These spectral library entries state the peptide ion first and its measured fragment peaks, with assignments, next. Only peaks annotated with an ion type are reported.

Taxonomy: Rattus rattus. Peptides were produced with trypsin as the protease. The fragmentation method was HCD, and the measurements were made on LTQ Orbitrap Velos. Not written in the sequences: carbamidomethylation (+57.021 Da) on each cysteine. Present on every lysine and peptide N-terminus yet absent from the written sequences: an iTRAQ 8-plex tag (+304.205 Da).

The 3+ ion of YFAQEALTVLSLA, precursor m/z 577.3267
101.071 <14> [imm Q], 102.055 <16> [imm E], 136.076 <6> [imm Y], 203.140 <11> [y2], 305.207 <9> [whole tag], 329.142 <9> [internal-AQE]
440.278 <19> [a1], 468.273 <100> [b1], 469.270 <6> [b1 isotope], 587.346 <24> [a2], 615.341 <71> [b2], 616.334 <6> [b2 isotope]
658.378 <6> [a3], 686.379 <50> [b3], 814.436 <37> [b4], 915.491 <6> [a5], 943.482 <38> [b5], 1014.516 <28> [b6]
1127.612 <7> [b7], 1210.626 <12> [b8-H2O], 1211.607 <6> [b8-NH3]
Confidence: 99%